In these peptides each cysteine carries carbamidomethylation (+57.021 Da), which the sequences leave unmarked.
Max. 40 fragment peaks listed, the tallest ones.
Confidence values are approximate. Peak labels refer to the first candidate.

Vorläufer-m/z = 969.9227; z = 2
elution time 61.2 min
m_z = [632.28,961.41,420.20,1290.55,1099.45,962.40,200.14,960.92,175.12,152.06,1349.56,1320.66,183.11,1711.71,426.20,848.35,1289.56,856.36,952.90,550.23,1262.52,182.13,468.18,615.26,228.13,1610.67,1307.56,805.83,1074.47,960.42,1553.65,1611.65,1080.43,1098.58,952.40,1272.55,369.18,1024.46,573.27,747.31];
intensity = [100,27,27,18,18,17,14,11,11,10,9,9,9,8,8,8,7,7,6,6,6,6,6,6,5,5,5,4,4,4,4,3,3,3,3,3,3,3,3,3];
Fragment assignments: 175.12 y1 | 420.20 y3 | 632.28 y5 | 747.31 y6 | 848.35 y7 | 962.40 y8 | 1099.45 y9 | 550.23 y9 2+ | 1262.52 y10 | 1349.56 y11 | 1553.65 y13 | 1610.67 y14 | 805.83 y14 2+ | 1711.71 y15 | 856.36 y15 2+ | 228.13 b2 | 1307.56 b12 | 615.26 y5-NH3 | 369.18 b4-NH3 | 426.20 b5-NH3 | 573.27 b6-NH3 | 960.42 b9-NH3 | 1074.47 b10-NH3 | 1289.56 b12-H2O | 1290.55 b12-NH3 | 200.14 a2 | 960.92 p-H2O 2+ | 961.41 p-NH3 2+ | 468.18 internal HNTD
Peptide call: QVTGGFSYHNTDPDNMR
Confidence in the match: 99%
Alternatives: none
Modified residues: none
Monoisotopic mass: 1937.8326 Da
Explained intensity: 86%
Bond coverage: 12 of 16
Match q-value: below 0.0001
Stretches of unproven order: Q1-V2, G5-F6, P13-D14, N15-M16

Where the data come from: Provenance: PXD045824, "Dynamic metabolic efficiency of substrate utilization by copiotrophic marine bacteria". Organisms in this study: Alteromonas macleodii and Ruegeria pomeroyi DSS-3. Sample conditions: strain: DSS-3; material: cells; medium: glucose + acetate. Digest: trypsin. Source instrument: Orbitrap Fusion.